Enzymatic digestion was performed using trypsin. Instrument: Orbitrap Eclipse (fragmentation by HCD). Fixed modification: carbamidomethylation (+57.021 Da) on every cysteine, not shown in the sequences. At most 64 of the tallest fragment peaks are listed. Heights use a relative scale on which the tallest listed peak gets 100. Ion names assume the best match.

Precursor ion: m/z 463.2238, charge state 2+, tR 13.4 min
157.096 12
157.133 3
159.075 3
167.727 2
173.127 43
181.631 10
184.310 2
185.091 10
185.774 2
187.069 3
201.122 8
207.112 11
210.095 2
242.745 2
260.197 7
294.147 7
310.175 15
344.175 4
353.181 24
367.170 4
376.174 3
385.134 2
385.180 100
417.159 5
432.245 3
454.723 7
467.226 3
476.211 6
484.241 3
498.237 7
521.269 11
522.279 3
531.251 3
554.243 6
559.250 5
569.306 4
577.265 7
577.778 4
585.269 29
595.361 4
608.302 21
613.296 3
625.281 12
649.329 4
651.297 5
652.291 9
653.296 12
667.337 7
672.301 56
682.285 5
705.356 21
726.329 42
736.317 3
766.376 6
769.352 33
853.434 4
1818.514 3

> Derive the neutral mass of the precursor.
The value is 924.433 Da, the product of (m/z − 1.00728) and 2.

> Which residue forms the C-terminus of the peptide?
Lysine [K].

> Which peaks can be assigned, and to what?
157.096 [b2], 294.147 [y2], 353.181 [y7-CH4SO++], 376.174 [y7-H2O++], 385.180 [y7++], 467.226 [b6-H2O], 476.211 [PSSGF internal], 498.237 [y4], 521.269 [y5-CH4SO], 585.269 [y5], 608.302 [y6-CH4SO], 672.301 [y6], 705.356 [y7-CH4SO], 769.352 [y7]

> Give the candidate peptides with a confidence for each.
1) GVPSSGFM[Oxidation]K | 0.99

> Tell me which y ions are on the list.
y2, y4, y5, y6 and y7.

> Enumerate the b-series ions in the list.
b2.

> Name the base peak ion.
The peak at m/z 385.180 is assigned to y7++, which represents the last 7 residues (PSSGFMK), charge 2+.

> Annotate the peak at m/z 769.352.
For m/z 769.352, the assignment is y7: the last 7 residues (PSSGFMK), charge 1+.